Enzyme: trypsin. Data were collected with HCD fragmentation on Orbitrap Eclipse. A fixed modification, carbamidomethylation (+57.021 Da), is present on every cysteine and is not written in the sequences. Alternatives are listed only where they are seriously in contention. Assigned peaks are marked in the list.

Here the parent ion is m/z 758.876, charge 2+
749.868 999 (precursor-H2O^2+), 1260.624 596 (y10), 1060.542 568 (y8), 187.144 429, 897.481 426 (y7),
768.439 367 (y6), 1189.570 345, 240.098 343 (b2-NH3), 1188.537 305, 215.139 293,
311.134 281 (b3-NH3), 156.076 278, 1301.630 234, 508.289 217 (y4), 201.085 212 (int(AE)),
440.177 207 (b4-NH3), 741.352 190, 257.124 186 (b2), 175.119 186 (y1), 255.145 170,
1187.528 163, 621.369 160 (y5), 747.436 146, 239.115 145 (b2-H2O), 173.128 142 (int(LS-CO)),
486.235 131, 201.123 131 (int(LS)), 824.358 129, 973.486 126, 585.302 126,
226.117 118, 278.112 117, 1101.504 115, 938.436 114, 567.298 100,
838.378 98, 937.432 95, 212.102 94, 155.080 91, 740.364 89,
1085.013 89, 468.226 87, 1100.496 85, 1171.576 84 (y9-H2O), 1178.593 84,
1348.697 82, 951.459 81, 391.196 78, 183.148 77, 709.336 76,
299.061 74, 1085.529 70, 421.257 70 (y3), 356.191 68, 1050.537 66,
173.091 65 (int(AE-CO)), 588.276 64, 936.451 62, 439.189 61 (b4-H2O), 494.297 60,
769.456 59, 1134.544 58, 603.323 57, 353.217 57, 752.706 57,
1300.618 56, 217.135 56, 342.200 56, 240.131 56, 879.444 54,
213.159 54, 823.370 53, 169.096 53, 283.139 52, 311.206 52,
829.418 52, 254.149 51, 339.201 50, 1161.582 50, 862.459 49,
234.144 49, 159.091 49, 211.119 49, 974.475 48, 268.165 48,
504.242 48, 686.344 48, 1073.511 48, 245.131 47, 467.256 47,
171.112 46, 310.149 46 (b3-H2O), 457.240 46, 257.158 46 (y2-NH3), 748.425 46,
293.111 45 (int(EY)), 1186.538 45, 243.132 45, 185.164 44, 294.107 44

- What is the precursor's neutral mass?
  1515.737 Da. Working: subtract the proton mass 1.00728 from the m/z, then multiply by 2.

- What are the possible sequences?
  QQAEYEFLSFVR
Reliability: 99%

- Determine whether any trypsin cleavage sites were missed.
  It has none.

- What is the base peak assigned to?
  Peak at m/z 749.868, assigned precursor-H2O^2+: the whole peptide after loss of water.

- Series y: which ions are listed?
  y1, y3, y4, y5, y6, y7, y8 and y10.

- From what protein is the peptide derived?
  Oligoribonuclease, mitochondrial (LOC100773485, A0A9J7GGM6), residues 140 to 151 (other genes whose proteins hold it: 4).